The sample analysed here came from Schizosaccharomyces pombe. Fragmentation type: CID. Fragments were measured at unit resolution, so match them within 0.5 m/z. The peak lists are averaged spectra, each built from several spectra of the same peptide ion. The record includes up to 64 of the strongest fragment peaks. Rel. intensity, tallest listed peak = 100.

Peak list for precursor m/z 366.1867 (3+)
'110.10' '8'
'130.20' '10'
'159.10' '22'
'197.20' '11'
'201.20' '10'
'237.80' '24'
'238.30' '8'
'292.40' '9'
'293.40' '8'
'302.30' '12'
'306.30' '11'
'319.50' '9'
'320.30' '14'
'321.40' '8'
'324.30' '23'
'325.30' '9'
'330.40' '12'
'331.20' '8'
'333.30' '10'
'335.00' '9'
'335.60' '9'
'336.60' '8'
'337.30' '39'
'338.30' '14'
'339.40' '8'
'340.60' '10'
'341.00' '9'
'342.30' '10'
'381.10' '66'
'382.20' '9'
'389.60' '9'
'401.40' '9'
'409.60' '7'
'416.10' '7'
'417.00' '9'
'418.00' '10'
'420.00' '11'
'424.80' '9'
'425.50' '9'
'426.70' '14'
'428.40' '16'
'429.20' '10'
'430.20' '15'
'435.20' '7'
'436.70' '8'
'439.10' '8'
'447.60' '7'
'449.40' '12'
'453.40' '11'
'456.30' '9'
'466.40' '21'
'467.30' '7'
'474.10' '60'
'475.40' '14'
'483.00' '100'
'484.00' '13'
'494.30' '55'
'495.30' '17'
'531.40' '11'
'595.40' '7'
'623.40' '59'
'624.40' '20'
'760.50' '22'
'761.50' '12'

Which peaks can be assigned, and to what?
474.10 y(4), 302.30 y(5)^2+, 381.10 y(7)^2+, 483.00 y(9)^2+, 494.30 b(5), 623.40 b(6), 130.20 y(1)-17, 495.30 b(5) iso1, 624.40 b(6) iso1

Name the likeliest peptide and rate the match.
MGFSAEQAKK - very likely

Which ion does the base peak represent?
The identity of the m/z 483.00 peak is y(9)^2+: the last 9 residues (GFSAEQAKK), charge 2+.

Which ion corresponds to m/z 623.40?
The peak at m/z 623.40 is assigned to b(6), which represents the first 6 residues (MGFSAE), charge 1+.

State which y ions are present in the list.
y4, y5, y7 and y9.

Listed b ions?
b5 and b6.